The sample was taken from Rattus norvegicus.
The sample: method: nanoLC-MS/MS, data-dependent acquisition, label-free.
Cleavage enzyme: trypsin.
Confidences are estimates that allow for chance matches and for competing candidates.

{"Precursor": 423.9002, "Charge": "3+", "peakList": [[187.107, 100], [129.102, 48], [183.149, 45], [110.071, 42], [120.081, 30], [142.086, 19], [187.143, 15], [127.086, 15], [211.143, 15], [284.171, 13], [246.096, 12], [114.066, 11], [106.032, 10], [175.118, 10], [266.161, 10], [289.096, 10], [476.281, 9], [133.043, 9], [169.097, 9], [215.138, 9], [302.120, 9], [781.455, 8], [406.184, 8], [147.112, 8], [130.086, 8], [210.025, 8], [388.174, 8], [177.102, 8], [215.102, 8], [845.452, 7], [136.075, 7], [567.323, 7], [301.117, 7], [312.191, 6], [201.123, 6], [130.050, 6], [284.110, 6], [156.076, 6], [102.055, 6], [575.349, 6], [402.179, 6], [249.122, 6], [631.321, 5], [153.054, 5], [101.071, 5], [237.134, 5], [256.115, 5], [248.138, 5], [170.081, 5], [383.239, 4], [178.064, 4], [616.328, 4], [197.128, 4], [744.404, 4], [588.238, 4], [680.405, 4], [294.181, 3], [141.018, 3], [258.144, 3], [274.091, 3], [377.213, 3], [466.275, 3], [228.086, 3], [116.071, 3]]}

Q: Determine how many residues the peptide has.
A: Its length is 11 residues.

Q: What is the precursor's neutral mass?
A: Result 1268.679 Da; calc: (m/z − 1.00728) × 3.

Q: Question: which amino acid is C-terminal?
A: K (lysine).

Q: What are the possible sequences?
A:
1. DVPLTLTM(ox)VHK: 99%

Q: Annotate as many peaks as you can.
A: 187.11 is a2, 129.10 is y1-H2O, 110.07 is immonium H, 284.17 is y2, 266.16 is y2-H2O, 781.46 is y7-CH4SO, 147.11 is y1, 130.09 is y1-NH3, 215.10 is b2, 845.45 is y7, 567.32 is y5-CH4SO, 312.19 is PLT internal, 631.32 is y5, 383.24 is y3, 744.40 is y6, 680.41 is y6-CH4SO, 294.18 is PLT-H2O internal, 466.28 is y4-CH4SO

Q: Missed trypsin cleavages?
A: Missed cleavages: none.

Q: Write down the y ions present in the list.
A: y1, y2, y3, y5, y6 and y7.